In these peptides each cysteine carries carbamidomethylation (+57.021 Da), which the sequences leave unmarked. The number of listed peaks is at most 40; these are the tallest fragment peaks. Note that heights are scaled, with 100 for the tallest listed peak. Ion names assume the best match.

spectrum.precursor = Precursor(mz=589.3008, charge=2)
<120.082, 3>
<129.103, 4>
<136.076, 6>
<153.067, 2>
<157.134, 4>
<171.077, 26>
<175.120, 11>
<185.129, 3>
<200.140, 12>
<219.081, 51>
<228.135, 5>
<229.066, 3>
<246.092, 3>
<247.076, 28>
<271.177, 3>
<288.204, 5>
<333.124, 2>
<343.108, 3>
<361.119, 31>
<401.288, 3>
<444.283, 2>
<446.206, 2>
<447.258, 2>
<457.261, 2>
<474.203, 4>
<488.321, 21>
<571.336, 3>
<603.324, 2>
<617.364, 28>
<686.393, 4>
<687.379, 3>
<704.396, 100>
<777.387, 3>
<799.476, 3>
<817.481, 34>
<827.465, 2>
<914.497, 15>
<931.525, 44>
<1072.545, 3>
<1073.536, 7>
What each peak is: 704.396 y6; 219.081 a2; 931.525 y8; 817.481 y7; 361.119 b3; 247.076 b2; 617.364 y5; 488.321 y4; 914.497 y8-NH3; 200.140 int NL-CO; 175.120 y1; 288.204 y2; 228.135 int NL; 474.203 b4; 401.288 y3; 229.066 b2-H2O; 271.177 y2-NH3; 246.092 int MN; 799.476 y7-H2O; 343.108 b3-H2O; 446.206 a4; 333.124 a3; 457.261 y8-H2O^2
Leading candidate: DMNLSESLLR
Chance of being right: 99%
Could also be: n/a
Formula: C48H84N14O18S; Calculated monoisotopic mass: 1176.5809 Da; Backbone bonds with an ion: 8 of 9; Protein match: Eukaryotic initiation factor 4A-I (EIF4A1, P60842); Position in protein: 36-45; Observed mass: 1176.587 Da

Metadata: Material from Homo sapiens was analysed. Fragmentation: HCD.